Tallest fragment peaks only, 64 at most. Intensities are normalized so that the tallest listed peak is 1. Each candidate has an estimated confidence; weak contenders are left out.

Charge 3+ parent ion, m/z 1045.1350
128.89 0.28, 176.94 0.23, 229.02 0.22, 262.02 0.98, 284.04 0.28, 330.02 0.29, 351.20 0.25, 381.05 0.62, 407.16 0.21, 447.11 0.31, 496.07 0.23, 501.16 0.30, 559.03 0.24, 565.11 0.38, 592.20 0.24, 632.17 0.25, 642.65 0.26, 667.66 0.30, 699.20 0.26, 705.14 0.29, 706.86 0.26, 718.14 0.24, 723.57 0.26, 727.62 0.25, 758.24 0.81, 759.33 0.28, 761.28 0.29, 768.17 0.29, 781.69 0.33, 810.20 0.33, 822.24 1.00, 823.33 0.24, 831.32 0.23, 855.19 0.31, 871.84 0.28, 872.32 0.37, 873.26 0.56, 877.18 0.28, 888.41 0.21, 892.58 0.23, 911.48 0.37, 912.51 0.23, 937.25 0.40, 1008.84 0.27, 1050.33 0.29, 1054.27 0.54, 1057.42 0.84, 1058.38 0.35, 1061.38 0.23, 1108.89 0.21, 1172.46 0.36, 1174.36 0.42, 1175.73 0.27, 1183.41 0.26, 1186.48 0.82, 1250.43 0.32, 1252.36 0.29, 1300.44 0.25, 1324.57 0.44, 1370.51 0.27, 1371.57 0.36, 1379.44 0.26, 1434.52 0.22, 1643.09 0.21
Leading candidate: GFGFVEMSSENEEQKAIEALDGAEWM[+15.9949]GR
Confidence: good
Lower-ranked matches: none
Modified residues: oxidation on M26 | Molecular formula: C134H201N35O48S2 | Calculated mass: 3132.3805 Da | Cleavages seen: 10 of 27 | Observed mass: 3132.383 Da | Order taken from the database: G1-G3, F4-M7, S9-Q14, A16-I17, E18-A19, G22-E24, W25-R28
Peak identities:
128.89 0.28 "unassigned", 176.94 0.23 "a2", 229.02 0.22 "unassigned", 262.02 0.98 "b3", 284.04 0.28 "unassigned", 330.02 0.29 "unassigned", 351.20 0.25 "unassigned", 381.05 0.62 "a4", 407.16 0.21 "unassigned", 447.11 0.31 "unassigned", 496.07 0.23 "unassigned", 501.16 0.30 "unassigned", 559.03 0.24 "unassigned", 565.11 0.38 "y4", 592.20 0.24 "unassigned", 632.17 0.25 "unassigned", 642.65 0.26 "unassigned", 667.66 0.30 "unassigned", 699.20 0.26 "unassigned", 705.14 0.29 "unassigned", 706.86 0.26 "unassigned", 718.14 0.24 "unassigned", 723.57 0.26 "unassigned", 727.62 0.25 "unassigned", 758.24 0.81 "unassigned", 759.33 0.28 "unassigned", 761.28 0.29 "unassigned", 768.17 0.29 "b7", 781.69 0.33 "y14++", 810.20 0.33 "unassigned", 822.24 1.00 "y7", 823.33 0.24 "y7 13C", 831.32 0.23 "unassigned", 855.19 0.31 "b8", 871.84 0.28 "unassigned", 872.32 0.37 "unassigned", 873.26 0.56 "unassigned", 877.18 0.28 "unassigned", 888.41 0.21 "unassigned", 892.58 0.23 "unassigned", 911.48 0.37 "unassigned", 912.51 0.23 "unassigned", 937.25 0.40 "y8", 1008.84 0.27 "unassigned", 1050.33 0.29 "y9", 1054.27 0.54 "unassigned", 1057.42 0.84 "unassigned", 1058.38 0.35 "unassigned", 1061.38 0.23 "unassigned", 1108.89 0.21 "unassigned", 1172.46 0.36 "unassigned", 1174.36 0.42 "unassigned", 1175.73 0.27 "unassigned", 1183.41 0.26 "y21++", 1186.48 0.82 "unassigned", 1250.43 0.32 "y11", 1252.36 0.29 "unassigned", 1300.44 0.25 "unassigned", 1324.57 0.44 "unassigned", 1370.51 0.27 "unassigned", 1371.57 0.36 "unassigned", 1379.44 0.26 "unassigned", 1434.52 0.22 "y13", 1643.09 0.21 "unassigned"

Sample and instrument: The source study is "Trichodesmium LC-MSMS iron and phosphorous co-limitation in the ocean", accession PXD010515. The analysed material came from Trichodesmium erythraeum IMS101. Experimental condition: strain: IMS101. Digestion enzyme: trypsin. Instrument of acquisition: Orbitrap Fusion. Fragment masses are of low resolution, good to about 0.5 m/z.